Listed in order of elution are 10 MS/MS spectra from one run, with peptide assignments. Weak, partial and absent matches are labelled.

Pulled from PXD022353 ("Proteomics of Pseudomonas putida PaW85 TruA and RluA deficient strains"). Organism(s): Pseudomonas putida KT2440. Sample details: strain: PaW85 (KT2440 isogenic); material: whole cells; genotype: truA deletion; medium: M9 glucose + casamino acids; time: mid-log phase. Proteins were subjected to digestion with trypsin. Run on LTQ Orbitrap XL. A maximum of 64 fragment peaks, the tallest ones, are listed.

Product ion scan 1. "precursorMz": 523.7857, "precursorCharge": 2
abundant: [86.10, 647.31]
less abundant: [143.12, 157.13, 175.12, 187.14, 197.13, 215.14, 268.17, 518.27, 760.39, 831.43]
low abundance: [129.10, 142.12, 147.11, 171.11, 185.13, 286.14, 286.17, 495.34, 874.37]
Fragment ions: 175.12 = y1 +R | 518.27 = y5 | 647.31 = y6 +E | 760.39 = y7 +I | 831.43 = y8 +A | 215.14 = b2 +LT | 286.17 = b3 +A | 197.13 = b2-18 | 268.17 = b3-18 | 187.14 = a2 | 157.13 = internal-AI-28 | 185.13 = internal-AI | 86.10 = L/I immonium
Proposed peptide: LTAIEGNTAR as its M+1 isotope
Posterior probability: 99%
Modifications: none; Monoisotopic mass: 1044.5564 Da; Protein: SURF1 domain protein (PP_4833, Q88DJ2); Position in protein: 130-139; Residues whose order the peaks leave open: L1-T2, G6-A9

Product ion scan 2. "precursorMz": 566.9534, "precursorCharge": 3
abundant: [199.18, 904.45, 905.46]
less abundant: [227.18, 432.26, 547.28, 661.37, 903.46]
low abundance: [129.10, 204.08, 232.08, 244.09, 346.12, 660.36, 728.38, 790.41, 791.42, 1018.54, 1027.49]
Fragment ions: 728.38 = y6 | 1027.49 = y9 +ANN | 232.08 = b2 +C[Carbamidomethyl]A | 346.12 = b3 +N | 129.10 = y1-18 | 204.08 = a2
Proposed peptide: C[Carbamidomethyl]ANVLIANNPHAFEK as its M+1 isotope
Posterior probability: 85%
Modifications: carbamidomethylation on C1; Monoisotopic mass: 1696.8355 Da; Protein: ATP-dependent DNA helicase Rep (rep, Q88CB7); Position in protein: 286-300; Residues whose order the peaks leave open: C1-A2, V4-I6, A7-N9, P10-K15

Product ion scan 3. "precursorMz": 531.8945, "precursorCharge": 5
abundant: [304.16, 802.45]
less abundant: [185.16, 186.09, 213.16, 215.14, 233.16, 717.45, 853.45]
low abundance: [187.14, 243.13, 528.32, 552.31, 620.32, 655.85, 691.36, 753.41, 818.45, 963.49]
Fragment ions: 215.14 = y5(3+) | 620.32 = y10(2+) | 655.85 = y11(2+) +A | 691.36 = y12(2+) +A | 853.45 = y15(2+) +PQV | 186.09 = b2 +GQ | 818.45 = b8-18
Proposed peptide: GQVLTVTHLPQVAAQGHHHLFVHK as its M+1 isotope
Posterior probability: 90%
Modifications: none; Monoisotopic mass: 2653.4354 Da; Protein: DNA repair protein RecN (recN, Q88DU0); Position in protein: 485-508; Residues whose order the peaks leave open: G1-Q2, V3-L9, P10-V12, Q15-H19, L20-K24

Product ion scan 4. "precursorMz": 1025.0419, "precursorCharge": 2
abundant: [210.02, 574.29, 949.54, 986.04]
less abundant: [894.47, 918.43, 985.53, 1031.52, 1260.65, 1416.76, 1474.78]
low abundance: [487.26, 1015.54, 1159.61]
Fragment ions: 487.26 = y5 | 574.29 = y6 +S | 918.43 = y9 +TQD | 1031.52 = y10 +L | 1159.61 = y11 +K | 1260.65 = y12 +T | 1416.76 = y14 +GV | 894.47 = y19(2+) | 1474.78 = b15 | 1015.54 = precursor-18(2+)
Proposed peptide: LFGGGSLGVTKLTQDSPGASR as its M+1 isotope
Posterior probability: 90%
Modifications: none; Monoisotopic mass: 2047.0698 Da; Protein: Outer membrane protein H1 (oprH, Q88NM2); Position in protein: 115-135; Residues whose order the peaks leave open: L1-F2, G3-L7, G8-V9, T13-D15, P17-R21

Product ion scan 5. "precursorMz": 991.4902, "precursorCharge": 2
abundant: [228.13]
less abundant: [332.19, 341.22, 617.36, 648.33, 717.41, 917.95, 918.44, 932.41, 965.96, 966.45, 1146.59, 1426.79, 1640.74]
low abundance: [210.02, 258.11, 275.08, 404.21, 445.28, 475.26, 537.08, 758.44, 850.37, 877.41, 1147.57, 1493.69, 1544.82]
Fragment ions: 404.21 = y3 +KEQ | 475.26 = y4 +A | 850.37 = y7 +MDE | 1493.69 = y13 | 1640.74 = y14 +F | 877.41 = y15(2+) +I | 228.13 = b2 +LN | 341.22 = b3 +I | 917.95 = b16(2+) | 258.11 = y2-18
Proposed peptide: LNIFEDGTLKMDEAKEQ as its M+1 isotope
Posterior probability: 75%
Alternative assignments: LNIFEEGTLKMDDAKEQ as its M+1 isotope [15%]

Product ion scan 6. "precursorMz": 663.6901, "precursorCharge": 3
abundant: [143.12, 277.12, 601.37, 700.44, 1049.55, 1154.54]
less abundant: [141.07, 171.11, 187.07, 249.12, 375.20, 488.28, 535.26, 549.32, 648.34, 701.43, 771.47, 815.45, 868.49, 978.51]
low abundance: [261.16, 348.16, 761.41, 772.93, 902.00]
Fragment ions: 261.16 = y2 +NK | 375.20 = y3 +N | 488.28 = y4 +L | 601.37 = y5 +L | 700.44 = y6 +V | 771.47 = y7 +A | 772.93 = y14(2+) | 187.07 = b2 +AD
Proposed peptide: ADGSIIRFDGNAAVLLNNK as its M+1 isotope
Posterior probability: 90%
Modifications: none; Monoisotopic mass: 1987.0487 Da; Protein: Large ribosomal subunit protein uL14 (rplN, Q88QM5); Position in protein: 72-90; Residues whose order the peaks leave open: A1-D2, G3-I5, I6-A12, N18-K19

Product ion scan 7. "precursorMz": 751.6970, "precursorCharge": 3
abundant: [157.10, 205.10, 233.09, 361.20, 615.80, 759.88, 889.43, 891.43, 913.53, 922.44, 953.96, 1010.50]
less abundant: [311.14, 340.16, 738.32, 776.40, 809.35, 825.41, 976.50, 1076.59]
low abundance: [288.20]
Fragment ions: 288.20 = y2 +IR | 759.88 = y13(2+) | 825.41 = y14(2+) +M | 889.43 = y15(2+) +Q | 953.96 = y16(2+) +E | 1010.50 = y17(2+) +L | 233.09 = b2 +TM | 205.10 = a2
Proposed peptide: TMLEQMSQC[Carbamidomethyl]LATGDRIEIR as its M+1 isotope
Posterior probability: 90%
Modifications: carbamidomethylation on C9; Monoisotopic mass: 2251.0759 Da; Protein: Integration host factor subunit beta (ihfB, P0A128); Position in protein: 28-46; Residues whose order the peaks leave open: T1-M2, S7-E17, I18-R19

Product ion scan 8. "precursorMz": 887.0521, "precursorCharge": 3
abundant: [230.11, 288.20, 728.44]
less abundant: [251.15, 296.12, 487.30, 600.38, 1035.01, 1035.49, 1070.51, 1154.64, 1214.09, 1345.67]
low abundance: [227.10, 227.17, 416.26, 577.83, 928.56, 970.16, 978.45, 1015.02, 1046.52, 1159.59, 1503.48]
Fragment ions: 416.26 = y4 | 487.30 = y5 +A | 600.38 = y6 +I | 728.44 = y8 +GA | 928.56 = y10 +SL | 1154.64 = y12 +PE | 577.83 = y12(2+)
Proposed peptide: VWC[Carbamidomethyl]FM[Oxidation]GDGEC[Carbamidomethyl]DEPESLGAIALAGR as its M+3 isotope
Posterior probability: 90%
Modifications: carbamidomethylation on C3, oxidation on M5 and carbamidomethylation on C10; Monoisotopic mass: 2655.1404 Da; Protein: Pyruvate dehydrogenase E1 component (aceE, Q88QZ5); Position in protein: 219-242; Residues whose order the peaks leave open: V1-E12, P13-E14, S15-L16, G17-A18, L21-R24

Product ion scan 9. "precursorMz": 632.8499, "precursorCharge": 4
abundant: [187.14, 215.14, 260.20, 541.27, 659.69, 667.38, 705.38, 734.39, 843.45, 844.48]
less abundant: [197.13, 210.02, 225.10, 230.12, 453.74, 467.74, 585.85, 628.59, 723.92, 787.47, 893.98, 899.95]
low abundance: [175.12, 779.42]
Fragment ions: 260.20 = y2 +LK | 787.47 = y6 | 844.48 = y7 +G | 585.85 = y11(2+) | 667.38 = y12(2+) +Y | 723.92 = y13(2+) +L | 215.14 = b2 +LT | 467.74 = b9(2+) | 541.27 = b10(2+) +F | 197.13 = b2-18 | 187.14 = a2 | 225.10 = internal-SH
Proposed peptide: LTLSHSASHFLYAAAIGLREELK as its M+1 isotope
Posterior probability: 90%
Modifications: none; Monoisotopic mass: 2526.3595 Da; Protein: Synthetase (PP_1111, Q88NU3); Position in protein: 125-147; Residues whose order the peaks leave open: L1-T2, L3-H9, A13-I16, L18-E21, L22-K23

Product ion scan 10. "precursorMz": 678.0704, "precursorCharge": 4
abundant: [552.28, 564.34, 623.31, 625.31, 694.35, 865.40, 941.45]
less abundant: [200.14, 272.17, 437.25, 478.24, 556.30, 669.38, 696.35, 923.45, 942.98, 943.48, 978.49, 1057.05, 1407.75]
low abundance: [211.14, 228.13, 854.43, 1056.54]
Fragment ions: 437.25 = y3 +VYR | 552.28 = y4 +D | 623.31 = y5 +A | 694.35 = y6 +A | 865.40 = y15(2+) | 211.14 = b2 +LP
Proposed peptide: LPTVEEYM[Oxidation]EYAKNIDAMAADVYR as its M+1 isotope
Posterior probability: 35%
Alternative assignments: LPTVEEYMQYAKDIDSMAADVYR as its M+1 isotope [30%]; LPTVEEYMEYAKNIDSMAADVYR as its M+1 isotope [20%]